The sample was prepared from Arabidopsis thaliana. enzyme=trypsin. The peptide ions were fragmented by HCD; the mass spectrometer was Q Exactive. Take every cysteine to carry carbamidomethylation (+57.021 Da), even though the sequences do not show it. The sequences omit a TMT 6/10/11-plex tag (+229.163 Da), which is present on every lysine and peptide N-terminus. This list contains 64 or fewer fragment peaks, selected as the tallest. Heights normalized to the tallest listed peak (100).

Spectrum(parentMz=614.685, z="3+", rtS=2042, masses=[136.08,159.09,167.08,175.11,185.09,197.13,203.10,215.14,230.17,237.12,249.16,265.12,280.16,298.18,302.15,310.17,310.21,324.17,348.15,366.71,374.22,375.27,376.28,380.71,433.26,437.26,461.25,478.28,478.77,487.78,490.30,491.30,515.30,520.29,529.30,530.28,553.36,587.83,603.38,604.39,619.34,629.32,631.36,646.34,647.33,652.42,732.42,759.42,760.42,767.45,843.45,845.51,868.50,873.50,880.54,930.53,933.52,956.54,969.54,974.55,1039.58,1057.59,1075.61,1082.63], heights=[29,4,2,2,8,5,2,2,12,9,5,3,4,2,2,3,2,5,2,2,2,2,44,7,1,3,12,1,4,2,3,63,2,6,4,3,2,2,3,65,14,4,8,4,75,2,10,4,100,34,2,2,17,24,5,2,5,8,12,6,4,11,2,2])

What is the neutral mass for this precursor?
The calculation (m/z − 1.00728) × 3 returns 1841.033 Da.

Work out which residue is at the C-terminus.
K (lysine).

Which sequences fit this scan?
GSSWLLTTYLDK - 0.99

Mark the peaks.
y1 at 376.28, y2 at 491.30, y3 at 604.39, y4 at 767.45, y5 at 868.50, y6 at 969.54, y7 at 1082.63, b2 at 374.22, b3 at 461.25, b4 at 647.33, b5 at 760.42, b6 at 873.50, b7 at 974.55, b8 at 1075.61, b4-H2O at 629.32, b7-H2O at 956.54, b8-H2O at 1057.59, a3 at 433.26, a4 at 619.34, a5 at 732.42, a6 at 845.51, internal TT-CO at 175.11, internal TT-H2O at 185.09, internal LT-H2O at 197.13, internal TT at 203.10, internal LT at 215.14, internal TY-CO at 237.12, internal TY at 265.12, imm Y at 136.08, imm W at 159.09, intact tag at 230.17

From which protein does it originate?
Probable plastid-lipid-associated protein 3, chloroplastic (PAP3, O82291), residues 341 to 352.